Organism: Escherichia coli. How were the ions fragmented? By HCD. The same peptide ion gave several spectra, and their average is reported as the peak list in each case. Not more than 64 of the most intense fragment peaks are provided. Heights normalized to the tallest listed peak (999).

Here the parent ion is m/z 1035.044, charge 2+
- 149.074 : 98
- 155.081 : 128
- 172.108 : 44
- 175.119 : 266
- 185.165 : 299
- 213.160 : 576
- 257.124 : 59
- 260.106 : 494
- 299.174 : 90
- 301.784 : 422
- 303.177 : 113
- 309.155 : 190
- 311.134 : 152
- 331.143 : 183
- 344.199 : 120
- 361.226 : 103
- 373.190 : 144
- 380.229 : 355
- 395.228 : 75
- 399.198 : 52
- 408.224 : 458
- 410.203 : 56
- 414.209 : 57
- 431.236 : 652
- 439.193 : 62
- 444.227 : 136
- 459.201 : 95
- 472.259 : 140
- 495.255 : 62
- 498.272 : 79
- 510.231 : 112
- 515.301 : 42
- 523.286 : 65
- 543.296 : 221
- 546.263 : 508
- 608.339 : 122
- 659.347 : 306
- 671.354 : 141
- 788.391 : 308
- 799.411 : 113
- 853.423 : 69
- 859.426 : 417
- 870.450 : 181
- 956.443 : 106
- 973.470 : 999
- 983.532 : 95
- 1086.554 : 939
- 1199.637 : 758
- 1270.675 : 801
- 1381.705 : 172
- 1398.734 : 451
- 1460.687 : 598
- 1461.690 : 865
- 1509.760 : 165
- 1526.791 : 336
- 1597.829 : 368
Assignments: y1 175.119, y2 303.177, y3 431.236, y4 546.263, y5 659.347, y6 788.391, y7 859.426, y8 973.470, y9 1086.554, y10 1199.637, y11 1270.675, y12 1398.734, y13 1526.791, y14 1597.829, b2 213.160, b3 344.199, b4 472.259, b5 543.296, b6 671.354, b7 799.411, b8 870.450, b9 983.532, y3-NH3 414.209, y8-NH3 956.443, y12-NH3 1381.705, y13-NH3 1509.760, b8-NH3 853.423, a2 185.165, a5 515.301, int QQ 257.124, int MQ 260.106, int LNA 299.174, int MQA 331.143, int LMQ 373.190, int AQQA 399.198, int LMQA 444.227, int MQAQ 459.201
Call: VLMQAQQALLNAEIDQQR
Estimated probability: 99%
Runners-up: -
PTMs: none
Molecular formula: C87H149N27O29S
Calculated mass: 2068.0735 Da
Source protein: Mechanosensitive channel MscK (mscK, P77338)